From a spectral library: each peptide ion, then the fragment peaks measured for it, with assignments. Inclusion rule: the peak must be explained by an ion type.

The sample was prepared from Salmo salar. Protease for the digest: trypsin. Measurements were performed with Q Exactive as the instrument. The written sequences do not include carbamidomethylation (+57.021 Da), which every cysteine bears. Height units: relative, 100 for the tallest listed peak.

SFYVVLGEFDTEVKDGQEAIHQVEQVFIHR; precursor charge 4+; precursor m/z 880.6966
175.119	39	y1
207.113	83	a2
228.134	65	internal QV
235.107	59	b2
263.138	40	internal YV
312.178	23	y2
398.170	100	b3
497.236	56	b4
572.327	27	y4
596.303	13	b5
646.848	43	y10++
788.419	22	y20+++
799.453	23	y6
895.966	26	y15++
896.473	35	y15++ isotope
928.501	40	y7
937.792	38	y24+++
953.473	28	y16++
975.493	46	y25+++
1008.521	66	y26+++
1017.530	39	y17++
1027.571	54	y8
1155.632	57	y9
1182.111	38	y20++
1292.677	48	y10
1406.180	20	y24++
Conf.: 0.99